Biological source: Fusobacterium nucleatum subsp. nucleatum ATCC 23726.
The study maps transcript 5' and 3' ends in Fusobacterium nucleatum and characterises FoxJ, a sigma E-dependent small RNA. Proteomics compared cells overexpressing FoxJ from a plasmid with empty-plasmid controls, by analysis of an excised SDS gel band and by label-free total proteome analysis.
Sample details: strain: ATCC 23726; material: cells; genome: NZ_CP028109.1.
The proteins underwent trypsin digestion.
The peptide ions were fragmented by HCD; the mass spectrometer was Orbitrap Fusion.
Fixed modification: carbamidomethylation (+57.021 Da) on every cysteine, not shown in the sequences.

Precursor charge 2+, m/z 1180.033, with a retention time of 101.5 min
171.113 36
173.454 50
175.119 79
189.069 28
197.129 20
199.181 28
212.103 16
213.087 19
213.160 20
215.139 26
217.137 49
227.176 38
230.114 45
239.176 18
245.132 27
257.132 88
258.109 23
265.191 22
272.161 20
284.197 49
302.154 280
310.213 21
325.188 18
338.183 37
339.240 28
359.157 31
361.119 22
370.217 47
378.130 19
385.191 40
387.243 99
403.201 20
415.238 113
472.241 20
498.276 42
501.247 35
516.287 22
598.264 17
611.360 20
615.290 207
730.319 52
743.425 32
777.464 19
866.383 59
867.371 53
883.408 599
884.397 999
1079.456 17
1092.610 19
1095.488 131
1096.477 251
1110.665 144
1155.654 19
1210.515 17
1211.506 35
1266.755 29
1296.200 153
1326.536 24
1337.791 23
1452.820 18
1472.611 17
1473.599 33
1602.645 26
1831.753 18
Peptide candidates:
1) IGMILTQEFDDPDPGN(deam)NYYR	98%
Formula: C104H151N25O36S; Theoretical neutral mass: 2358.0474 Da; Explained intensity: 61%; Taxon: Fusobacterium nucleatum; Precursor neutral mass: 2358.051 Da; Order not fixed by the main ion series: I1-G2, T6-Q7, P12-D13, P14-G15
Fragment matches:
171.113 36 b2+
173.454 50 ?
175.119 79 y1+
189.069 28 int. GM
197.129 20 int. LT-H2O
199.181 28 int. IL-CO
212.103 16 int. TQ-H2O
213.087 19 int. DP
213.160 20 ?
215.139 26 int. LT
217.137 49 int. MI-CO
227.176 38 int. IL
230.114 45 int. TQ
239.176 18 ?
245.132 27 int. MI
257.132 88 ?
258.109 23 int. QE
265.191 22 ?
272.161 20 ?
284.197 49 ?
302.154 280 b3+
310.213 21 ?
325.188 18 ?
338.183 37 y2+
339.240 28 ?
359.157 31 int. TQE
361.119 22 ?
370.217 47 ?
378.130 19 int. FDD
385.191 40 ?
387.243 99 a4+
403.201 20 ?
415.238 113 b4+
472.241 20 int. LTQE
498.276 42 ?
501.247 35 y3+
516.287 22 ?
598.264 17 y4-NH3+
611.360 20 b6-H2O+
615.290 207 y4+
730.319 52 y5+
743.425 32 ?
777.464 19 ?
866.383 59 ?
867.371 53 y7-NH3+
883.408 599 ?
884.397 999 y7+
1079.456 17 y9-NH3+
1092.610 19 ?
1095.488 131 ?
1096.477 251 y9+
1110.665 144 ?
1155.654 19 ?
1210.515 17 ?
1211.506 35 y10+
1266.755 29 ?
1296.200 153 ?
1326.536 24 y11+
1337.791 23 ?
1452.820 18 ?
1472.611 17 ?
1473.599 33 y12+
1602.645 26 y13+
1831.753 18 y15+